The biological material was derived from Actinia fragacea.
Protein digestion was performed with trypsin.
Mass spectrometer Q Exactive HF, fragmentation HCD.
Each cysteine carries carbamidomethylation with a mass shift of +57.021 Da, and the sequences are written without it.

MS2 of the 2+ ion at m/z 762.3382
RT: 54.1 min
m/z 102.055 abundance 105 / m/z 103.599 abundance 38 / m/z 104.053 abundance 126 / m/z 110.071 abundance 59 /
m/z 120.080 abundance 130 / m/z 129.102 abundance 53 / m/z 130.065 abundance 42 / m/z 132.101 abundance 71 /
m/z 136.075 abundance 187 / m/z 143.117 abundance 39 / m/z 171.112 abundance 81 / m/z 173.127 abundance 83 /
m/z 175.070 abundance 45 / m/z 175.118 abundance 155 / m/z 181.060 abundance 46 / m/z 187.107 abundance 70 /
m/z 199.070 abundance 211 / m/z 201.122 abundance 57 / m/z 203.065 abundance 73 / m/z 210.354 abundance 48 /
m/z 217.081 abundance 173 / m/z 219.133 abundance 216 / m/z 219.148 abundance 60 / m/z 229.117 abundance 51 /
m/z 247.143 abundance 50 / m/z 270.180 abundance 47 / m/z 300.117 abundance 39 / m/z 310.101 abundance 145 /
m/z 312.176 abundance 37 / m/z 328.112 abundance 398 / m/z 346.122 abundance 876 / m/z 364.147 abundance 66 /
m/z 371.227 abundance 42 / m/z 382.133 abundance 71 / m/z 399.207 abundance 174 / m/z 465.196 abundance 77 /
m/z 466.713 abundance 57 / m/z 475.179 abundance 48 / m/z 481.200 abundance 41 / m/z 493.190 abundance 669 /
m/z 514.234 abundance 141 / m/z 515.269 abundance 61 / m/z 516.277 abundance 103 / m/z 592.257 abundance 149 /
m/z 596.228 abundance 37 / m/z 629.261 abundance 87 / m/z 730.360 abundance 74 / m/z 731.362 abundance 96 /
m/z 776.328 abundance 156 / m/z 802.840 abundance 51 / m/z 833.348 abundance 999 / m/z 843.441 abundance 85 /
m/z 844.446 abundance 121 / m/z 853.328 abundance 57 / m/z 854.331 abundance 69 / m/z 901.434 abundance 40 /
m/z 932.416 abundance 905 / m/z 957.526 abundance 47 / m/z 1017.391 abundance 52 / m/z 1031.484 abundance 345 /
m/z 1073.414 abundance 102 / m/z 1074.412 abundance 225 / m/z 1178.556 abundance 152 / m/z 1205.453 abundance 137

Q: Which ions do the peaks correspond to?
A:
| m/z | ion |
|---|---|
| 175.118 | y1 |
| 312.176 | y2 |
| 399.207 | y3 |
| 514.234 | y4 |
| 629.261 | y5 |
| 776.328 | y6 |
| 833.348 | y7 |
| 932.416 | y8 |
| 466.713 | y8++ |
| 1031.484 | y9 |
| 1178.556 | y10 |
| 217.081 | b2 |
| 346.122 | b3 |
| 493.190 | b4 |
| 592.257 | b5 |
| 199.070 | b2-H2O |
| 328.112 | b3-H2O |
| 475.179 | b4-H2O |
| 102.055 | a1 |
| 465.196 | a4 |
| 175.070 | DS-CO internal |
| 203.065 | DS internal |
| 219.148 | FV-CO internal |
| 247.143 | FV internal |
| 364.147 | SEF internal |
| 110.071 | Imm-H |
| 120.080 | Imm-F |

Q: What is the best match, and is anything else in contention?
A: [Acetyl]-SSEFVVGFDDSHR
ID confidence: very high
Competing matches: none